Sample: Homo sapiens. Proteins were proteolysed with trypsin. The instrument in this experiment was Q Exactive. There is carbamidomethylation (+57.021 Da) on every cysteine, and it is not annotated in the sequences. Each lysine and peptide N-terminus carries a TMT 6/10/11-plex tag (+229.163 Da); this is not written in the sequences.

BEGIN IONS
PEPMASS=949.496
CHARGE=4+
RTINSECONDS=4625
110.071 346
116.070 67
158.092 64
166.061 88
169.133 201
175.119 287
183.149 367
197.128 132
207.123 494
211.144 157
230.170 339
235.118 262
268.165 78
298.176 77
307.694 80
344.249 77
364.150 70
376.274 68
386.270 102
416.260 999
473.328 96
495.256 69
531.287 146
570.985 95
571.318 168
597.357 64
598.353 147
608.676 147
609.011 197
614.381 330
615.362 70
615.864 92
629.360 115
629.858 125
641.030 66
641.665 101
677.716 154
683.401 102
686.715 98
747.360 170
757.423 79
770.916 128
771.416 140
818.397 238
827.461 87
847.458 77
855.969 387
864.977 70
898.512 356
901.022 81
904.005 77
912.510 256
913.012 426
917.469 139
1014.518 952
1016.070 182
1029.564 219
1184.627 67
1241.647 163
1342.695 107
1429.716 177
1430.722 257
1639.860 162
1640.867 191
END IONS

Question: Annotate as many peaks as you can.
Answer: 175.119 = y1 +R | 416.260 = y4 +GAL | 531.287 = y5 +D | 747.360 = y7 +SE | 818.397 = y8 +A | 917.469 = y9 +V | 1014.518 = y10 +P | 1184.627 = y12 +GL | 1241.647 = y13 +G | 1342.695 = y14 +T | 1429.716 = y15 +S | 1639.860 = y17 +PL | 386.270 = b1 +R | 614.381 = b3 +LD | 307.694 = b3 2+ | 158.092 = y1-NH3 | 597.357 = b3-NH3 | 683.401 = b4-H3PO4 | 629.360 = b7-H3PO4 2+ | 770.916 = b10-H3PO4 2+ | 827.461 = b11-H3PO4 2+ | 855.969 = b12-H3PO4 2+ | 912.510 = b13-H3PO4 2+ | 1029.564 = b15-H3PO4 2+ | 169.133 = internal PV-CO | 183.149 = internal LP-CO | 197.128 = internal PV | 207.123 = internal PH-CO | 211.144 = internal LP | 235.118 = internal PH | 268.165 = internal GLP | 298.176 = internal PLS | 110.071 = imm. H | 230.170 = intact tag | 629.858 = b7-H3PO4 2+ iso1 | 771.416 = b10-H3PO4 2+ iso1 | 913.012 = b13-H3PO4 2+ iso1 | 1430.722 = y15 iso1 | 1640.867 = y17 iso1

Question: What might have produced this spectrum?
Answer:
  RLDS(+79.97)CGKPGELGLPHPLSTGGLPVASEDGALR (99%)

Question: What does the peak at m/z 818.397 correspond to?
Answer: m/z 818.397 is identified as y8, representing the last 8 residues (ASEDGALR), charge 1+.

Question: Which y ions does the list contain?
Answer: y1, y4, y5, y7, y8, y9, y10, y12, y13, y14, y15 and y17.

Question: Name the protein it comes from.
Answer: Solute carrier family 41 member 3 (SLC41A3, Q96GZ6), residues 10 to 41.

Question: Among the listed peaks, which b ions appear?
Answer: b1 and b3.